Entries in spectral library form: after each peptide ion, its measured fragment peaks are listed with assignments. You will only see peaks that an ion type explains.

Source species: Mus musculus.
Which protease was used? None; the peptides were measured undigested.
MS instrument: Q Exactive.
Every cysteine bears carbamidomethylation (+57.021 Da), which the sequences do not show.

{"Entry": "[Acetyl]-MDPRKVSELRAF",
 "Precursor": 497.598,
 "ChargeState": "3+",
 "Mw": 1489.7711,
 "mzs": [102.05,104.05,120.08,146.06,166.09,174.06,217.08,382.25,506.31,592.84,635.35,722.38,1185.68,1202.70,1317.71,1490.76],
 "intensities": [1.42,5.87,14.86,8.82,2.16,7.03,1.02,4.28,4.44,1.46,2.22,8.60,7.97,100.00,3.22,23.80],
 "label": ["imm(E)","imm(M)","imm(F)","a1","y1","b1","internal-SE","internal-PRK","y4","y10-H2O 2+","y5","y6","y10-NH3","y10","y11","parent"]}
Est. probability: 0.99

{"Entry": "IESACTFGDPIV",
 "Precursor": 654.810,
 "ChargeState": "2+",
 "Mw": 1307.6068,
 "mzs": [118.09,120.08,133.04,215.14,231.17,243.13,270.11,320.12,328.22,330.16,383.19,401.20,417.17,421.17,561.23,644.27,791.34,963.38,981.39,1078.44],
 "intensities": [18.16,100.00,12.21,38.24,7.88,48.20,12.67,9.26,53.41,7.46,19.62,9.46,5.62,12.42,7.82,13.20,8.99,19.40,71.38,15.97],
 "label": ["y1","imm(F)","imm(C(cam))","a2","y2","b2","internal-GDP","internal-FGD","y3","b3","b4-H2O","b4","internal-FGDP","internal-TFGD","b5","b6-H2O","b7-H2O","b9-H2O","b9","b10"]}
Est. probability: 0.99

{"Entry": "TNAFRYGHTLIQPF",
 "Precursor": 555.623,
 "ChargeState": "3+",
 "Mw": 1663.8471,
 "mzs": [101.07,110.07,120.08,136.08,166.09,187.14,215.14,216.10,263.14,590.30,692.86,693.36,810.39,919.45,947.44,1020.50,1030.48,1048.48,1133.58,1143.56,1161.57,1246.66,1256.65,1274.66,1402.72],
 "intensities": [10.33,23.10,39.72,25.10,7.46,3.72,7.21,9.57,100.00,4.13,3.62,7.91,5.42,13.93,30.69,6.44,57.96,87.99,20.45,63.57,68.80,15.31,9.38,41.04,34.69],
 "label": ["imm(Q)","imm(H)","imm(F)","imm(Y)","y1","internal-TL-CO","internal-TL","b2","y2","b5","b12-H2O 2+","b12-NH3 2+","b7","a8","b8","a9","b9-H2O","b9","a10","b10-H2O","b10","a11","b11-H2O","b11","b12"]}
Est. probability: 0.99

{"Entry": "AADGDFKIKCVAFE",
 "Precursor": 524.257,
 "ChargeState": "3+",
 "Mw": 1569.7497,
 "mzs": [102.05,115.09,120.08,130.05,133.04,143.08,148.06,288.08,295.13,518.26,571.30,714.84,753.36,866.44,1499.70],
 "intensities": [18.88,48.71,100.00,14.14,6.14,28.32,27.20,10.92,23.32,6.62,5.35,14.55,4.57,6.24,15.09],
 "label": ["imm(E)","a2","imm(F)","y1-H2O","imm(C(cam))","b2","y1","internal-DGD","y2","parent-H2O 3+","y9 2+","y12 2+","y6","y7","y13"]}
Est. probability: 0.99